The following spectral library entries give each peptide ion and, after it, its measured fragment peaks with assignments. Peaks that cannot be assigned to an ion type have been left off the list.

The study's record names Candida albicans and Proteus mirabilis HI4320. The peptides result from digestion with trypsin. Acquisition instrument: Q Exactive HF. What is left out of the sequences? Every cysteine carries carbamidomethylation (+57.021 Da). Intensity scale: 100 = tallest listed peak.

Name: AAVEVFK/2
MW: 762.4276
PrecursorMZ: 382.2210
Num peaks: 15
120.081 55 imm. F
125.071 14 b_2-H2O+
129.103 81 y_1-H2O+
130.086 37 y_1-NH3+
143.082 41 b_2+
147.113 60 y_1+
276.170 14 y_2-H2O+
294.181 100 y_2+
300.157 26 int AVE
328.187 27 int VEV
393.247 32 y_3+
504.281 24 y_4-H2O+
522.293 36 y_4+
621.362 29 y_5+
692.401 8 y_6+
Chance of being right: 0.99

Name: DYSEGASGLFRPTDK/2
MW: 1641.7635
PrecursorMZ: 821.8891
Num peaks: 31
120.082 6 imm. F
129.103 6 y_1-H2O+
130.087 7 y_1-NH3+
136.076 28 imm. Y
147.113 9 y_1+
189.088 10 int SE-CO
199.072 5 int SE-H2O
217.083 13 int SE
251.103 100 a_2+
256.093 4 int SEG-H2O
262.140 7 y_2+
274.103 20 int SEG
279.098 27 b_2+
345.140 4 int SEGA
348.120 20 b_3-H2O+
366.132 12 b_3+
460.240 16 y_4+
477.163 3 b_4-H2O+
599.319 4 y_5-NH3+
605.222 3 b_6-H2O+
616.340 7 y_5+
746.382 3 y_6-NH3+
763.420 17 y_6+
876.500 7 y_7+
933.516 23 y_8+
1003.519 5 y_9-NH3+
1020.545 41 y_9+
1091.581 9 y_10+
1148.605 34 y_11+
1183.530 4 b_11+
1364.672 10 y_13+
Chance of being right: 0.99

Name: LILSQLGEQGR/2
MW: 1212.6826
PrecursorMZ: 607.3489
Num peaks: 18
158.091 13 y_1-NH3+
173.128 12 int LS-CO
175.119 37 y_1+
183.112 15 int LS-H2O
186.087 23 int QG
199.180 100 a_2+
201.122 19 int LS
216.098 13 int SQ
227.175 42 b_2+
232.139 12 y_2+
329.181 11 int LSQ
360.197 11 y_3+
489.242 9 y_4+
546.262 40 y_5+
659.345 24 y_6+
770.376 18 y_7-NH3+
874.437 47 y_8+
987.519 52 y_9+
Chance of being right: 0.99